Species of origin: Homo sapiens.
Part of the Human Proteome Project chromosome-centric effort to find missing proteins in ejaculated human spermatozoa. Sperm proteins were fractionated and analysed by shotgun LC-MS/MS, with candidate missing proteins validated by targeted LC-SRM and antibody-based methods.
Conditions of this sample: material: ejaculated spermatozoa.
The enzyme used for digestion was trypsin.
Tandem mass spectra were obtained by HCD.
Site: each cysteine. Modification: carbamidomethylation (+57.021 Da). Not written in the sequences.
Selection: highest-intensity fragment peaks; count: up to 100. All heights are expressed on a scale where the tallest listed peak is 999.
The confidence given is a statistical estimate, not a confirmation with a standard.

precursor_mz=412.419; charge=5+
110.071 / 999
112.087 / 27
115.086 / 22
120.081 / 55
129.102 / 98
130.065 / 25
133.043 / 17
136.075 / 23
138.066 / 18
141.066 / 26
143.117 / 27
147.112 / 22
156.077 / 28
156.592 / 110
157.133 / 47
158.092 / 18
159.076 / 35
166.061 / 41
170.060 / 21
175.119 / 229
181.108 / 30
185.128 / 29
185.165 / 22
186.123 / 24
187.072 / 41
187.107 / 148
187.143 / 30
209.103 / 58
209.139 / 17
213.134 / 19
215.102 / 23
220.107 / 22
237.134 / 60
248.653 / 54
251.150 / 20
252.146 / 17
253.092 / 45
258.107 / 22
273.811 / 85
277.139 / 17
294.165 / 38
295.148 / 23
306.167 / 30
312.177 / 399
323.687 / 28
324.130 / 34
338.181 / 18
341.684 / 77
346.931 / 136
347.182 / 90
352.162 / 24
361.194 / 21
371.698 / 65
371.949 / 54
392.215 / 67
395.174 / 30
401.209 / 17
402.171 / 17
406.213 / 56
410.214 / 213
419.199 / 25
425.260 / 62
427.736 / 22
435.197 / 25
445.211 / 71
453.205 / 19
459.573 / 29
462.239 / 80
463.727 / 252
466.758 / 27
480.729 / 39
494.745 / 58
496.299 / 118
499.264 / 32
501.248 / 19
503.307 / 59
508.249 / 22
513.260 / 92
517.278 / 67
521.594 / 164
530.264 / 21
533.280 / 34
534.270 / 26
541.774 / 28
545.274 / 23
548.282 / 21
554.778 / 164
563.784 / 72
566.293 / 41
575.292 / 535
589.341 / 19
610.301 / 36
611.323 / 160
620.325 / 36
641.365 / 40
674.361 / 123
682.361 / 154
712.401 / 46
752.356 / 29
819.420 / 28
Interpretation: GVRFDVHDVTLHADAIHR
Confidence: secure, 99%
Mods: none; Monoisotopic mass: 2057.0555 Da; Intensity explained: 77%; Bond coverage: 13 of 17; Source protein: Elongation factor 2 (EEF2, P13639); Protein's organism: Homo sapiens; Precursor neutral mass: 2057.059 Da; Residues whose order the peaks leave open: G1-D5
Peaks accounted for: 110.071: H immonium, 575.292: b(5), 312.177: y(2), 463.727: b(8)^2, 175.119: y(1), 410.214: y(7)^2, 521.594: b(14)^3, 554.778: b(10)-H2O^2, 611.323: y(5), 682.361: y(6), 187.107: int DV-CO, 674.361: b(6), 496.299: y(4), 156.592: y(2)^2, 129.102: a(2), 513.260: b(9)^2, 273.811: y(7)^3, 462.239: y(12)^3, 341.684: y(6)^2, 563.784: b(10)^2, 517.278: y(9)^2, 425.260: y(3), 237.134: int VH, 209.103: int HA, 406.213: b(7)^2, 120.081: F immonium, 248.653: y(4)^2, 157.133: int AI-CO, 253.092: int HD, 187.072: int AD, 294.165: y(2)-H2O, 620.325: b(11)^2, 159.076: int AD-CO, 324.130: int HAD, 306.167: y(5)^2, 181.108: int HA-CO, 459.573: b(12)^3, 185.128: int AI, 819.420: y(7), 112.087: R-NH3 immonium, 466.758: y(8)^2, 352.162: int DVH, 545.274: b(15)^3, 215.102: int DV, 295.148: y(2)-NH3, 258.107: int ADA, 251.150: int LH, 213.134: y(3)^2, 453.205: int HDVT, 158.092: y(1)-NH3, 401.209: y(7)-H2O^2, 209.139: int VH-CO